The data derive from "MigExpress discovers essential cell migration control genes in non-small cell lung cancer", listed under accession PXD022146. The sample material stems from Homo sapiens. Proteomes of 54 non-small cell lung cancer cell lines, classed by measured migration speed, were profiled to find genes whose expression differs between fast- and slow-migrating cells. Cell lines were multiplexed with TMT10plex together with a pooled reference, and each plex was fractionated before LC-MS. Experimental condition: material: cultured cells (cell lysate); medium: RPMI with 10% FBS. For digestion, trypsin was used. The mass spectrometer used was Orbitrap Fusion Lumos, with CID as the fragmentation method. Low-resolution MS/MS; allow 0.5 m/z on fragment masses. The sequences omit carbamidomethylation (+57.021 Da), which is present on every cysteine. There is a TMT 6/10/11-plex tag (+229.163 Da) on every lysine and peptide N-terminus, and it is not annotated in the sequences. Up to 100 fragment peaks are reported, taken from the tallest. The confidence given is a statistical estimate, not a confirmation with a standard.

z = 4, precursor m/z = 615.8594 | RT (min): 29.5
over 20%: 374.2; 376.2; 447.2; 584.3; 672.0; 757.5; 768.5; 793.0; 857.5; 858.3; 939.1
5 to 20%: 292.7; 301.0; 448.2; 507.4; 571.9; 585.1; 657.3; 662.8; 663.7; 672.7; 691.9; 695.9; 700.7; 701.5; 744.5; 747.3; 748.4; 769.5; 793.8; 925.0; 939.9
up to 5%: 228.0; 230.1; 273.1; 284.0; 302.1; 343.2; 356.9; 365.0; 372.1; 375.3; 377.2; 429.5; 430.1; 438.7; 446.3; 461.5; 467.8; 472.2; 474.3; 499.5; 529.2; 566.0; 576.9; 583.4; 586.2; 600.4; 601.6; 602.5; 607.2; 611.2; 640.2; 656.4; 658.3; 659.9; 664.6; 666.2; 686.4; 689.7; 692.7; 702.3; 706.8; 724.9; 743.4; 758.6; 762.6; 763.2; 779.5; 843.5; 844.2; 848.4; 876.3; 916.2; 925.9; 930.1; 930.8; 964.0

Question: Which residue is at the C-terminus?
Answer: Lysine, written K.

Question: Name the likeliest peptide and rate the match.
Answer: {"LEALKEGGGSLAEYHAK": "99%"}

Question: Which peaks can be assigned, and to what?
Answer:
m/z 857.5: b13 2+
m/z 447.2: y2
m/z 939.1: b14 2+
m/z 793.0: b12 2+
m/z 374.2: y4 2+
m/z 672.0: b15 3+
m/z 376.2: y1
m/z 757.5: b11 2+
m/z 584.3: y3
m/z 695.9: b16 3+
m/z 292.7: y3 2+
m/z 571.9: b6 2+
m/z 448.2: y2 iso1
m/z 700.7: b10 2+ or y16-H2O 3+
m/z 585.1: y3 iso1
m/z 657.3: b9 2+
m/z 747.3: y4
m/z 659.9: y11 2+
m/z 656.4: b4
m/z 377.2: y1 iso1

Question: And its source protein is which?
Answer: Apolipoprotein A-I (APOA1, P15497, Bos taurus), residues 201 to 217.

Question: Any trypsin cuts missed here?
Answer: 1 (after K5).

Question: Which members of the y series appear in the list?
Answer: y1, y2, y3, y4 and y11.